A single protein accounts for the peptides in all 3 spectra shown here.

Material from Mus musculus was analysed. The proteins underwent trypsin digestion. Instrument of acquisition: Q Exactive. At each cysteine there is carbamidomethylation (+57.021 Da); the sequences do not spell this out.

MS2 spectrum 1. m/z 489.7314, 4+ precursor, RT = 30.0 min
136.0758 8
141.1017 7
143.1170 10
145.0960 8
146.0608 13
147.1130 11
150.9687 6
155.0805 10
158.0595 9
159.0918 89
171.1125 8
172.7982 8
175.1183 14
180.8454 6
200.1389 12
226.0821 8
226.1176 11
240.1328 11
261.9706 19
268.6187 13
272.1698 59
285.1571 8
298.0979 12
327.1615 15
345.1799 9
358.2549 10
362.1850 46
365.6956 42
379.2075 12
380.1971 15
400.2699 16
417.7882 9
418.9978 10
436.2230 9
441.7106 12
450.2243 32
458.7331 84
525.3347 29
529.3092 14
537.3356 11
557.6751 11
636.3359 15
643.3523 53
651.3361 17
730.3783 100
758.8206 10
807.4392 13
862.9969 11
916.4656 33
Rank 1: EIHCSENGLWSNEKPR
Posterior probability: 99%
Alternatives: n/a
Marked peaks: {"y6": 730.3783, "W immonium": 159.0918, "y7^2": 458.7331, "y2": 272.1698, "y5": 643.3523, "b3-H2O": 362.1850, "y6^2": 365.6956, "y7": 916.4656, "y7-NH3^2": 450.2243, "y3": 400.2699, "b3": 380.1971, "y1": 175.1183, "y4": 529.3092, "internal HC": 298.0979, "internal GL-CO": 143.1170, "internal GL": 171.1125, "internal NGL": 285.1571}

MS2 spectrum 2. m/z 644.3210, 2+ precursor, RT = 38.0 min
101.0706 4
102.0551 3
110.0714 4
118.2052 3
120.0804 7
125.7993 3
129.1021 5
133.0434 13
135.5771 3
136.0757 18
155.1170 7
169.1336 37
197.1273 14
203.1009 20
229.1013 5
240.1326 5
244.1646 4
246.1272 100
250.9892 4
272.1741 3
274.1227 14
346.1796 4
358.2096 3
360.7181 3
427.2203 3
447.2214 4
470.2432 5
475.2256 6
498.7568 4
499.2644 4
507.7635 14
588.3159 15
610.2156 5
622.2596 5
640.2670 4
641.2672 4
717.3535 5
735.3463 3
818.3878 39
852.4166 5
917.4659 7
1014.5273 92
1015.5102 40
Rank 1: CLPVTELENGR
Posterior probability: 99%
Alternatives: n/a
Marked peaks: {"a2": 246.1272, "y9": 1014.5273, "y7": 818.3878, "internal PV-CO": 169.1336, "y5": 588.3159, "y9^2": 507.7635, "b2": 274.1227, "internal PV": 197.1273, "a1": 133.0434, "y8": 917.4659, "y4": 475.2256, "y6": 717.3535, "b4": 470.2432, "y3": 346.1796, "y9-H2O^2": 498.7568, "internal PVTE": 427.2203, "E immonium": 102.0551}

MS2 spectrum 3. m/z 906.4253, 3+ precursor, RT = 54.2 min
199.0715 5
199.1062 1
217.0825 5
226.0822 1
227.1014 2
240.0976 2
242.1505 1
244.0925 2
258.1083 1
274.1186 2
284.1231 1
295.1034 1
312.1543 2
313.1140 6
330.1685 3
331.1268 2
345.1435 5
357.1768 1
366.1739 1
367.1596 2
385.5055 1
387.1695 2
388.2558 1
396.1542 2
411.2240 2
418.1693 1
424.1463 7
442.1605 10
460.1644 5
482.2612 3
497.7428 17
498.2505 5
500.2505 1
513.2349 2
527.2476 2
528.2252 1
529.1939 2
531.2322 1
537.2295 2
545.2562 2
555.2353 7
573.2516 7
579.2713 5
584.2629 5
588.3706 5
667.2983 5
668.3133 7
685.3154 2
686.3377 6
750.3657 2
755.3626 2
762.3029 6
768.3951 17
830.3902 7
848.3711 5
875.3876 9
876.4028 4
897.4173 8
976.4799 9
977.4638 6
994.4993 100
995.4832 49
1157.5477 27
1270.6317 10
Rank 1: ENSEILSGSWSEQLYPEGTQATYK
Posterior probability: 99%
Alternatives: n/a
Marked peaks: {"y9": 994.4993, "y10": 1157.5477, "y9^2": 497.7428, "y7": 768.3951, "b4-H2O": 442.1605, "y11": 1270.6317, "y9-H2O": 976.4799, "y8": 897.4173, "b5": 573.2516, "b8": 830.3902, "b5-H2O": 555.2353, "b6-H2O": 668.3133, "b6": 686.3377, "y9-NH3": 977.4638, "b3-H2O": 313.1140, "b4": 460.1644, "y10^2": 579.2713, "internal SE-H2O": 199.0715, "internal SEQ": 345.1435, "internal SE": 217.0825, "internal SEI": 330.1685, "y4": 482.2612, "b3": 331.1268, "y3": 411.2240, "a5": 545.2562, "b7-H2O": 755.3626, "internal PE": 227.1014, "y7-H2O": 750.3657, "internal EQ-H2O": 240.0976, "internal SEI-H2O": 312.1543, "b2": 244.0925, "internal SW": 274.1186, "internal PEG": 284.1231, "internal EQ": 258.1083, "internal QL": 242.1505, "internal PE-CO": 199.1062, "internal SGSW": 418.1693, "b2-H2O": 226.0822}

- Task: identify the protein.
  Complement factor H (Cfh, P06909).

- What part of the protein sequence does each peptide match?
  ENSEILSGSWSEQLYPEGTQATYK (28-51), CLPVTELENGR (146-156), EIHCSENGLWSNEKPR (189-204).

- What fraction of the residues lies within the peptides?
  They cover 51 of 1234 residues (4%).